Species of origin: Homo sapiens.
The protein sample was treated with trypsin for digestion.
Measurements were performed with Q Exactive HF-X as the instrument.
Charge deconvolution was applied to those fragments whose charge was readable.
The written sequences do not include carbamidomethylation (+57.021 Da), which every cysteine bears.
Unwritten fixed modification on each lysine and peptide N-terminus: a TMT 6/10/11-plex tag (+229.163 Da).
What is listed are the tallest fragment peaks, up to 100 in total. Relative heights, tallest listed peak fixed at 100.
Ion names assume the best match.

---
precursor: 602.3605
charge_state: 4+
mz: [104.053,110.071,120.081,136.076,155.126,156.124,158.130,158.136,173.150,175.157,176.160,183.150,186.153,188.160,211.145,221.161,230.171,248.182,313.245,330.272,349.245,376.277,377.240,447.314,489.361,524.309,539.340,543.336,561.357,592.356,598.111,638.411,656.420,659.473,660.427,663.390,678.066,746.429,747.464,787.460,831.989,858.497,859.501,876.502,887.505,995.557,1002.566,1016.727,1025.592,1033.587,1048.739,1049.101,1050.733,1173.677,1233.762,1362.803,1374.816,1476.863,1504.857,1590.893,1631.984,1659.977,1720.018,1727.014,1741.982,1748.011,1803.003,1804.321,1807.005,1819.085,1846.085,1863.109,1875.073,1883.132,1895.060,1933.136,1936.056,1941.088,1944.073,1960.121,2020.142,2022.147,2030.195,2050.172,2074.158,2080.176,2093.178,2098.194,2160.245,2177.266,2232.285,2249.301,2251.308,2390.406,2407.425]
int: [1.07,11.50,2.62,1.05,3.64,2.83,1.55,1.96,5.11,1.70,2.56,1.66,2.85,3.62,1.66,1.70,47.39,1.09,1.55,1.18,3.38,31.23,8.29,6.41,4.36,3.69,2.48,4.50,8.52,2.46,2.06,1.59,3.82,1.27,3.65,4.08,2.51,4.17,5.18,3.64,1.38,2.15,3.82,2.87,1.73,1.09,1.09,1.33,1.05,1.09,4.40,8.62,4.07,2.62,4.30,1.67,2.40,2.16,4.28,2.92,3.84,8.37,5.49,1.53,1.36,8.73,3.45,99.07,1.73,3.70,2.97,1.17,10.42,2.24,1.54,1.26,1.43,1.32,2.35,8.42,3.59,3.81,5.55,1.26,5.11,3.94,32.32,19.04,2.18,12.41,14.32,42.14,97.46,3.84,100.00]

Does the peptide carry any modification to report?
No modifications to list.

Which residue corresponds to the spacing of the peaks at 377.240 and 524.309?
The peaks are 147.069 apart, matching phenylalanine (F) with residue mass 147.068.

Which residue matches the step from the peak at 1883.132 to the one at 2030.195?
Peak-to-peak difference 147.063; matches phenylalanine (F), residue mass 147.068.

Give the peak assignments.
y1 376.28
y2 447.31
y3 561.36
y4 660.43
y5 747.46
y6 876.50
y7 1233.76
y8 1362.80
y10 1883.13
y11 2030.20
b1 377.24
b2 524.31
b5 1173.68
b7 1659.98
b9 1846.09
b10 1960.12
y6-H2O 858.50
a1 349.25
a7 1631.98
prec-NH3 4+ 598.11
Imm-F 120.08
Imm-Y 136.08
cleaved tag 230.17

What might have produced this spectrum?
FFYKEKESVNAK
Confidence: high
Next best: -

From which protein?
Ubiquitin carboxyl-terminal hydrolase 14 (USP14, P54578), residues 331 to 342.